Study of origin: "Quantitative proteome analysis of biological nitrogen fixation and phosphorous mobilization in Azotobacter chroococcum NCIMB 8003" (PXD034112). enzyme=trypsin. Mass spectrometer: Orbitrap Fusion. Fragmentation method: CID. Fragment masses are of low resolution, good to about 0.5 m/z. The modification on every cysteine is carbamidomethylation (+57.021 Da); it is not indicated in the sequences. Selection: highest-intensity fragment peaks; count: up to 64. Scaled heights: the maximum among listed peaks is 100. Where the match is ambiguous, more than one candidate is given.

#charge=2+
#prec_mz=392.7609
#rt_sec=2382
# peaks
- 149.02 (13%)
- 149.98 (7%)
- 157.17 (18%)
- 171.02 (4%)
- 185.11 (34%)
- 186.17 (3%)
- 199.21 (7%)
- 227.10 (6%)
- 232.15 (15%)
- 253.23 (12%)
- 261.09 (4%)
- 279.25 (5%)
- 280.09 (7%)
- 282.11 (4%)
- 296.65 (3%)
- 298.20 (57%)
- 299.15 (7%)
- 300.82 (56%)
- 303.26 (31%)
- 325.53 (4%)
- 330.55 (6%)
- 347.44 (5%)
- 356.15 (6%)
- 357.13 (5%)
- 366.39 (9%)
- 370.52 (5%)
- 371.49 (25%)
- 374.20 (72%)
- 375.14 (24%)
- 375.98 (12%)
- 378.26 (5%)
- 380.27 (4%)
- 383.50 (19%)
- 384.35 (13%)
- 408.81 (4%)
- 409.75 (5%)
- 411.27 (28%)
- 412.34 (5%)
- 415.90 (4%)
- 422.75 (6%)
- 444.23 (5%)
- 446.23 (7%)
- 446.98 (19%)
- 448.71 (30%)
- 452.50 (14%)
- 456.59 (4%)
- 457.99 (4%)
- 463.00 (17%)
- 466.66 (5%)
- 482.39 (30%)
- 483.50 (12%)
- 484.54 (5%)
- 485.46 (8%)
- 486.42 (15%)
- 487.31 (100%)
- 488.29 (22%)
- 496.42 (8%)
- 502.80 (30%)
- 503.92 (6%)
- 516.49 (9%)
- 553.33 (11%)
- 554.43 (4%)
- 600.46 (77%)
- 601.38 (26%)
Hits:
* ALIIAAGR: 0.95
Calculated monoisotopic mass: 783.4967 Da
Intensity explained: 61%
Cleavages seen: 5 of 7
Order not shown by the fragments: A1-L2, G7-R8
Matched peaks: 232.15 y2, 303.26 y3, 374.20 y4, 487.31 y5, 600.46 y6, 300.82 y6++, 185.11 b2, 298.20 b3, 411.27 b4, 482.39 b5, 553.33 b6, 157.17 a2 or y1-H2O, 375.14 y4 iso1, 412.34 b4 iso1, 483.50 b5 iso1, 488.29 y5 iso1, 554.43 b6 iso1, 601.38 y6 iso1